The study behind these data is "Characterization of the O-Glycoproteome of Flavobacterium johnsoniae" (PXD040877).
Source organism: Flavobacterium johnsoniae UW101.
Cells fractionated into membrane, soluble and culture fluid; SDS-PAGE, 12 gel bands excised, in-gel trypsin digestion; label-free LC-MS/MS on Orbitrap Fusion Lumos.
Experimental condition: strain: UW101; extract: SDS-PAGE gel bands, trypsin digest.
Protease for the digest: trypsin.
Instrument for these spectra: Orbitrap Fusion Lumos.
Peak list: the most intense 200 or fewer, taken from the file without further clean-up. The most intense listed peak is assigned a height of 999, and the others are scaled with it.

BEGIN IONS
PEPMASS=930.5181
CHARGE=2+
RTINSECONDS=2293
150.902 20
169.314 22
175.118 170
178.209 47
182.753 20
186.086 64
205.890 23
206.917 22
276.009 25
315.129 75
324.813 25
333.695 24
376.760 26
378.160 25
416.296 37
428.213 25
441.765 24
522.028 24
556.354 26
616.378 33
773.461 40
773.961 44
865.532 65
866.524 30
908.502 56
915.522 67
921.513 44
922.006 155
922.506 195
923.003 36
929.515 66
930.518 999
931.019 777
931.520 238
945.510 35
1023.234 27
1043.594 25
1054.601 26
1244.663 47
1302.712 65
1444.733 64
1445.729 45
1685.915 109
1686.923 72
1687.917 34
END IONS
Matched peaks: y1 = 175.118; b2 = 186.086; b3 = 315.129; y3 = 416.296; b4 = 428.213; y5 = 616.378; y13(2+) = 773.461; y13(2+) iso1 = 773.961; y8 = 915.522; prec-H2O(2+) = 921.513; prec-NH3(2+) = 922.006; prec-NH3(2+) iso1 = 922.506; prec-NH3(2+) iso2 = 923.003; prec(2+) = 930.518; prec(2+) iso1 = 931.019; prec(2+) iso2 = 931.520; b8 = 945.510; y9-NH3 = 1054.601; b11 = 1244.663; y11-NH3 = 1302.712; b13 = 1444.733; b13 iso1 = 1445.729; b15 = 1685.915; b15 iso1 = 1686.923; b15 iso2 = 1687.917
Top candidate: NAELLTFRGIEAEIKR
Match confidence: highly likely
Elemental formula: C82H138N24O25
Theoretical neutral mass: 1859.0265 Da
Matched intensity: 85%
Bond coverage: 7 of 15
Species: Flavobacterium johnsoniae
Order not shown by the fragments: N1-A2, L5-R8, G9-E11, A12-E13, I14-K15